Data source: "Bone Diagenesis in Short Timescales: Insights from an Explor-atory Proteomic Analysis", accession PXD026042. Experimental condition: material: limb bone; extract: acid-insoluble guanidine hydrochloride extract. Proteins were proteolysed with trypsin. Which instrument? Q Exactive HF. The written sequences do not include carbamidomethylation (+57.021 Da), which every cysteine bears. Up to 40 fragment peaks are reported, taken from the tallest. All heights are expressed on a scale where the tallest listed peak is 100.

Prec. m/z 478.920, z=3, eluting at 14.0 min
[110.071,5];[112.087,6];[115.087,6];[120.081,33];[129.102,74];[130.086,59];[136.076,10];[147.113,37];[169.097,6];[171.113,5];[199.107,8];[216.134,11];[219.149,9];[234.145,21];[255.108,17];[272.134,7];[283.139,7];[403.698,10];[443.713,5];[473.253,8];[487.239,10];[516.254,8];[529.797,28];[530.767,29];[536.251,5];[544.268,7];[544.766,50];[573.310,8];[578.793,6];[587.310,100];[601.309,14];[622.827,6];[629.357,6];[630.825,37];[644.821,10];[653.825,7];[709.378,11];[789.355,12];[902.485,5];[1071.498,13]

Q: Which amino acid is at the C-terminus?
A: Lysine [K].

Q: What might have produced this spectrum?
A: {"DRSQYRPAGGLSK": 0.99}

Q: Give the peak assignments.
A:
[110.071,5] [?];[112.087,6] [immonium R-NH3];[115.087,6] [?];[120.081,33] [?];[129.102,74] [y1-H2O];[130.086,59] [y1-NH3];[136.076,10] [immonium Y];[147.113,37] [y1];[169.097,6] [int PA];[171.113,5] [int GL];[199.107,8] [?];[216.134,11] [y2-H2O];[219.149,9] [?];[234.145,21] [y2];[255.108,17] [b2-NH3];[272.134,7] [b2];[283.139,7] [int PAGG];[403.698,10] [b6++];[443.713,5] [b7-NH3++];[473.253,8] [?];[487.239,10] [?];[516.254,8] [b9++];[529.797,28] [y10-H2O++];[530.767,29] [?];[536.251,5] [b10-NH3++];[544.268,7] [?];[544.766,50] [b10++];[573.310,8] [y11-H2O++];[578.793,6] [?];[587.310,100] [?];[601.309,14] [b11++];[622.827,6] [?];[629.357,6] [y7];[630.825,37] [?];[644.821,10] [b12++];[653.825,7] [?];[709.378,11] [?];[789.355,12] [b6-NH3];[902.485,5] [?];[1071.498,13] [b10-NH3]

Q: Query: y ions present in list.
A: y1, y2 and y7.

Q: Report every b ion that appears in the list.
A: b2, b6, b9, b10, b11 and b12.